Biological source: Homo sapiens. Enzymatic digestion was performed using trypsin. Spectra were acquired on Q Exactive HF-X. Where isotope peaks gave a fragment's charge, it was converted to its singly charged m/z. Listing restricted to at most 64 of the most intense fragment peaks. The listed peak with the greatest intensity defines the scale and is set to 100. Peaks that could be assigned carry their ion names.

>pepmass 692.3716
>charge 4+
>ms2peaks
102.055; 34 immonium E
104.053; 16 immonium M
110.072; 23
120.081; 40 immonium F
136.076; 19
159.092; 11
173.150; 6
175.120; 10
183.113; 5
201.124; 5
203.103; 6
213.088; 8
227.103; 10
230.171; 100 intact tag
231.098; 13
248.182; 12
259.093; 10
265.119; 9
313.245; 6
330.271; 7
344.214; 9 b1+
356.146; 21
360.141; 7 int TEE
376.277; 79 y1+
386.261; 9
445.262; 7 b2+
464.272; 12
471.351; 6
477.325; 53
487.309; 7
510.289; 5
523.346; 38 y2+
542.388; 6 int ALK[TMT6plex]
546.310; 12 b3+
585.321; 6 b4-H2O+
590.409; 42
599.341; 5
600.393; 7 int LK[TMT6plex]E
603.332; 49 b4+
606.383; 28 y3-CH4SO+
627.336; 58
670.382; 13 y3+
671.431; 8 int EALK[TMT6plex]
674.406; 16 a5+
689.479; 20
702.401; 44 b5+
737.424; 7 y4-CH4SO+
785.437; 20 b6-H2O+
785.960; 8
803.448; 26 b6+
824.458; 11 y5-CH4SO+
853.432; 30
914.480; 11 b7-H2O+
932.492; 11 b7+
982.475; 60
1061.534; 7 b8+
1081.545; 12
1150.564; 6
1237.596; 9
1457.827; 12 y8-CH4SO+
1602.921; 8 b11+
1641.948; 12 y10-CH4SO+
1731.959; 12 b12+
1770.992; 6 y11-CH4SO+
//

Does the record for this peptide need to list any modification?
Yes. The peptide carries the following: a TMT 6/10/11-plex tag on the N-terminus, a TMT 6/10/11-plex tag on K11, oxidation on M16 and a TMT 6/10/11-plex tag on K18.

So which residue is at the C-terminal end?
Lysine [K].

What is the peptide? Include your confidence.
[TMT6plex]-NTTGVTEEALK[TMT6plex]EFSMM[Oxidation]FK[TMT6plex] - 95%

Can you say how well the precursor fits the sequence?
The calculated value is m/z 692.3720, and the resulting error is -0.6 ppm.